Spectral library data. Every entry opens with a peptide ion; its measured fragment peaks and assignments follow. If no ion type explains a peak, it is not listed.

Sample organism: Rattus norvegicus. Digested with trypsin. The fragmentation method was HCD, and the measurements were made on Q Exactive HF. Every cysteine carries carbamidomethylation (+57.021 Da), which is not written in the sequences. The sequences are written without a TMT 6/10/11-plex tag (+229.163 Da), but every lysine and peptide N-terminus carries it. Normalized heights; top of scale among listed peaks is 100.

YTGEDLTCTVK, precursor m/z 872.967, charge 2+
230.171[100%] = cleaved tag
365.239[13%] = a1+
376.276[87%] = y1+
393.234[42%] = b1+
475.346[19%] = y2+
494.282[19%] = b2+
576.392[16%] = y3+
680.348[15%] = b4+
736.428[19%] = y4+
795.373[57%] = b5+
837.465[18%] = y5+
863.959[32%] = precursor-H2O++
908.460[12%] = b6+
950.556[39%] = y6+
1009.505[12%] = b7+
1065.578[12%] = y7+
1369.659[13%] = b10+
Confidence in the match: near certain, 99%

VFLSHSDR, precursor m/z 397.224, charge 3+
110.072[100%] = immonium H
112.087[6%] = immonium R-NH3
120.081[27%] = immonium F
158.093[7%] = y1-NH3+
175.119[41%] = y1+
225.098[8%] = int. SH
230.170[31%] = cleaved tag
257.621[17%] = y4++
290.149[5%] = y2+
301.140[5%] = y5++
301.243[7%] = a1+
329.239[35%] = b1+
377.178[47%] = y3+
391.222[5%] = precursor-H2O+++
448.313[7%] = a2+
476.308[57%] = b2+
514.237[20%] = y4+
583.260[7%] = y5-H2O+
589.392[21%] = b3+
601.270[21%] = y5+
658.412[8%] = b4-H2O+
676.423[18%] = b4+
Confidence in the match: near certain, 99%

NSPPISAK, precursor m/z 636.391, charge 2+
230.171[99%] = cleaved tag
344.213[45%] = b1+
376.276[100%] = y1+
403.251[22%] = a2+
431.245[68%] = b2+
534.347[25%] = y3+
627.877[29%] = precursor-NH3++
744.489[20%] = y5+
841.536[67%] = y6+
928.572[21%] = y7+
Confidence in the match: near certain, 99%